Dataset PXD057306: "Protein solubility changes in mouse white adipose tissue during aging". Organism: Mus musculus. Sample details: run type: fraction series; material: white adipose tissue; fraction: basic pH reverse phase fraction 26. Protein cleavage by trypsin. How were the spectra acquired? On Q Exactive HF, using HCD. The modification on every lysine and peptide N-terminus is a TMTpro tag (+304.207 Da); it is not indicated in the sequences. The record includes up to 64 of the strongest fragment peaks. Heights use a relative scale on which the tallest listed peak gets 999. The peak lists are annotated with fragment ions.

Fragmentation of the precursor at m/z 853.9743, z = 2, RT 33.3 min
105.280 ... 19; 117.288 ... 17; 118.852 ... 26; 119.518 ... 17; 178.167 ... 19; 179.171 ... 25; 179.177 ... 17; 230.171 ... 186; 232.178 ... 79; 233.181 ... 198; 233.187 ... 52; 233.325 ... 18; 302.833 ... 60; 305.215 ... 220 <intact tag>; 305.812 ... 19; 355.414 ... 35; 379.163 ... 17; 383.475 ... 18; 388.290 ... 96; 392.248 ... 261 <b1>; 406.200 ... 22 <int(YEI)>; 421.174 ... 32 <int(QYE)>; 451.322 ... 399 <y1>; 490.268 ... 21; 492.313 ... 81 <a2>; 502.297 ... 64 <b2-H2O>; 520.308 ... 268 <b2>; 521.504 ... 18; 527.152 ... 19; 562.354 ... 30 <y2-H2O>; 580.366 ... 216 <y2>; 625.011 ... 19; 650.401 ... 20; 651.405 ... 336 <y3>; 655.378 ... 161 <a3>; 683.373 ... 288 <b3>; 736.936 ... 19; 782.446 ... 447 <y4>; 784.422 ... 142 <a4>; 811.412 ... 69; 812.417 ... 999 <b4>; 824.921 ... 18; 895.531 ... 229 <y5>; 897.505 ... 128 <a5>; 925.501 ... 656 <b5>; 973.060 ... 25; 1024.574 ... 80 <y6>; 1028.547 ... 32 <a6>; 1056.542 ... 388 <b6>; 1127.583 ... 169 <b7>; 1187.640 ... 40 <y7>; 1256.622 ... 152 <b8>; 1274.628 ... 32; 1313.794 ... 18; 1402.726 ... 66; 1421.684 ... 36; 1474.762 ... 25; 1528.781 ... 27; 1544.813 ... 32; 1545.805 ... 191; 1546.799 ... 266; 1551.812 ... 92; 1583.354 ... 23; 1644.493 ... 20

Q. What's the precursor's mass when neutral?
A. 1705.934 Da, which is the difference m/z − 1.00728 multiplied by 2.

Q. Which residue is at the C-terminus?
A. K = lysine.

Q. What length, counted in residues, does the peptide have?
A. Peptide length = 9 residues.

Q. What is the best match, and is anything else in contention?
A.
#1 SQYEIMAEK, secure

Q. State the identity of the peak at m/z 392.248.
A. The identity of the m/z 392.248 peak is b1: the first residue (S), charge 1+.

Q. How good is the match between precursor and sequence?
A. Error +7.9 ppm vs. calculated m/z 853.9676.

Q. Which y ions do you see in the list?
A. y1, y2, y3, y4, y5, y6 and y7.